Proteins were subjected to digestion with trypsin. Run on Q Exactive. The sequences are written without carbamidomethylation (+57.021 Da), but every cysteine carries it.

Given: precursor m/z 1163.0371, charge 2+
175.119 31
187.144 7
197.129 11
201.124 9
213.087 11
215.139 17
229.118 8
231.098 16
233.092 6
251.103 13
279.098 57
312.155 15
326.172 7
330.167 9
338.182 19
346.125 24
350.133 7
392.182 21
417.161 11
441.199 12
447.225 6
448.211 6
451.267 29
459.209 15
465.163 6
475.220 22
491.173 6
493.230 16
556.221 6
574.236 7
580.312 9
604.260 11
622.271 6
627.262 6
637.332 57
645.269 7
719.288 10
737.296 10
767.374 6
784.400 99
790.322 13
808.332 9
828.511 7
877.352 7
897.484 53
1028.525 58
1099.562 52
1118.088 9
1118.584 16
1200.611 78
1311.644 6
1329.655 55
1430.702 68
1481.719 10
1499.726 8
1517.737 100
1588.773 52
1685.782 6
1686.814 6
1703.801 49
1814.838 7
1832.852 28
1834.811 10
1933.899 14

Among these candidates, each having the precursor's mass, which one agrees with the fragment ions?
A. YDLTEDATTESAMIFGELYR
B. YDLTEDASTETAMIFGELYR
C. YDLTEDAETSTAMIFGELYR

Pick B, YDLTEDASTETAMIFGELYR. b and y ions matched: 20 for A, 23 for B and 21 for C.

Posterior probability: 99%
Peak identities: 175.119 (y1), 187.144 (int. LT-CO), 197.129 (int. LT-H2O), 201.124 (int. DL-CO), 213.087 (int. TE-H2O), 215.139 (int. LT), 229.118 (int. DL), 231.098 (int. TE), 251.103 (a2), 279.098 (b2), 312.155 (int. DLT-H2O), 330.167 (int. DLT), 338.182 (y2), 346.125 (int. TED), 392.182 (b3), 417.161 (int. TEDA), 447.225 (int. IFGE), 451.267 (y3), 459.209 (int. DLTE), 475.220 (b4-H2O), 493.230 (b4), 580.312 (y4), 604.260 (b5-H2O), 622.271 (b5), 637.332 (y5), 719.288 (b6-H2O), 737.296 (b6), 767.374 (y6-NH3), 784.400 (y6), 790.322 (b7-H2O), 808.332 (b7), 877.352 (b8-H2O), 897.484 (y7), 1028.525 (y8), 1099.562 (y9), 1200.611 (y10), 1311.644 (y11-H2O), 1329.655 (y11), 1430.702 (y12), 1499.726 (y13-H2O), 1517.737 (y13), 1588.773 (y14), 1685.782 (y15-H2O), 1703.801 (y15), 1814.838 (y16-H2O), 1832.852 (y16), 1933.899 (y17)